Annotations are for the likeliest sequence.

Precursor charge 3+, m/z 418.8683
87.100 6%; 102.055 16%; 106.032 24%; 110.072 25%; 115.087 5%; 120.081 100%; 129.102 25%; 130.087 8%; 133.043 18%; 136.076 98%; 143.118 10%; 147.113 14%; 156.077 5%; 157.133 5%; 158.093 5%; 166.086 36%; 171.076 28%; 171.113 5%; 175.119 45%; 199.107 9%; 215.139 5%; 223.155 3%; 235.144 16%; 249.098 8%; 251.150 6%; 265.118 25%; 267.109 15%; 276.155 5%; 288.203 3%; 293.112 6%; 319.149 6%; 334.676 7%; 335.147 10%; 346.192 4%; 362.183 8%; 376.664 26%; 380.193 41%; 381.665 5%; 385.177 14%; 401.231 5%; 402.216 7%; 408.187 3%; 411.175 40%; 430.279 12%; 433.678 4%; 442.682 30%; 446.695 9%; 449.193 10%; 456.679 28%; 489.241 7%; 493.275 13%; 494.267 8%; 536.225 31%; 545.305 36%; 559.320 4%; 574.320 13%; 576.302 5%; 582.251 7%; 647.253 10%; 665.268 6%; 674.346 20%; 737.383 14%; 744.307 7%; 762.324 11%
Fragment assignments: 175.119 y1, 380.193 b3, 536.225 y4, 110.072 Imm-H, 133.043 Imm-C(cam), 102.055 Imm-E, 493.275 b4, 762.324 y6, 647.253 y5-H2O, 449.193 y3, 335.147 y2, 362.183 b3-H2O, 744.307 y6-H2O, 665.268 y5, 215.139 a2, 158.093 y1-NH3, 381.665 y6^2
Leading candidate: LEHLPESNC[Carbamidomethyl]R
Confidence: very strong, 99%
Theoretical neutral mass: 1253.5823 Da; From protein: Uncharacterized protein (GL50803_0017375, A8BRD5); Protein positions: 200-209; Taxon: Giardia intestinalis; Observed mass: 1253.583 Da; Order not shown by the fragments: L1-H3

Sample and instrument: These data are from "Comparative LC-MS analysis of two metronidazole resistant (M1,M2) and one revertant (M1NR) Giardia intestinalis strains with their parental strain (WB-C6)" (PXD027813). The analysed material came from Giardia lamblia ATCC 50803. Recorded for this sample: material: trophozoite cells; medium: TYI-S-33; strain: WB-C6; genotype: parental, metronidazole sensitive. Peptides were produced with trypsin as the protease. Instrument: Q Exactive Plus; fragmentation: HCD.